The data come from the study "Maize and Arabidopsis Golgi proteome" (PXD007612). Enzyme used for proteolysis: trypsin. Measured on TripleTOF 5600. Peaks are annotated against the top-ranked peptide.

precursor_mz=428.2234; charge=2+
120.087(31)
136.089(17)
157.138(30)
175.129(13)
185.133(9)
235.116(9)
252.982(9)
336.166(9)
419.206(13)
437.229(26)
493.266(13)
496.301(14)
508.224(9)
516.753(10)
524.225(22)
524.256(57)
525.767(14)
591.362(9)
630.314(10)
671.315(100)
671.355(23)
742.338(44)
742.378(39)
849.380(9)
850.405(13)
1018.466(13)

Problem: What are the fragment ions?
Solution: y1 = 175.129; y3 = 437.229; y4 = 524.256; y5 = 671.315; y5++ = 336.166; y6 = 742.338; b2 = 185.133; a2 = 157.138; p-H2O++ = 419.206; int FS = 235.116

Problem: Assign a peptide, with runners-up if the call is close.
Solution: LAFSFDR
Match probability: 0.99
Close rivals: none close

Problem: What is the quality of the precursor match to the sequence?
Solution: By calculation the m/z is 428.2216, which means an error of +4.2 ppm.

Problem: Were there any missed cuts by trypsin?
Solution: No missed sites.